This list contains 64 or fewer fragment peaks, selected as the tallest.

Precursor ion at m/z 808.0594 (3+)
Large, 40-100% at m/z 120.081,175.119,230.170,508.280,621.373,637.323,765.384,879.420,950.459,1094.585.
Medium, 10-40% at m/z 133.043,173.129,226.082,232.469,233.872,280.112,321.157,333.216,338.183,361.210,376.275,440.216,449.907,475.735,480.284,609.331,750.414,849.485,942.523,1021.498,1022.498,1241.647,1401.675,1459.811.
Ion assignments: 175.119 y(1) +R, 338.183 y(2) +Y, 621.373 y(5) +GLL, 750.414 y(6) +E, 849.485 y(7) +V, 1094.585 y(10) +GST, 1241.647 y(11) +F, 1401.675 y(12) +C(cam), 361.210 b(1) +(tmt)-M, 508.280 b(2) +F, 637.323 b(3) +E, 765.384 b(4) +Q, 879.420 b(5) +N, 950.459 b(6) +A, 1021.498 b(7) +A, 321.157 y(2)-NH3, 333.216 a(1), 480.284 a(2), 609.331 a(3), 120.081 immonium F, 133.043 immonium C(cam), 230.170 whole tag, 1022.498 b(7) M+1
First choice: (tmt)-MFEQNAAC(cam)FGSTVEGLLYR
Certainty: confident, 99%
Could also be: none found
Modified residues: a TMT 6/10/11-plex tag on the N-terminus and carbamidomethylation on C8
Elemental formula: C104[13C]4H165N26[15N]O32S2
Calculated monoisotopic mass: 2421.1660 Da
Cleavages seen: 14 of 18
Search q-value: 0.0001
Protein match: Complex I assembly factor ACAD9, mitochondrial (acad9, Q1ED16)
Residues: 509-527
Species: Danio rerio
Neutral mass: 2421.156 Da
Order taken from the database: G10-T12, G15-L17

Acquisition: The sample was obtained from Danio rerio. Sample conditions: material: liver; time: 21 days exposure. Proteins were proteolysed with trypsin. The instrument was Q Exactive.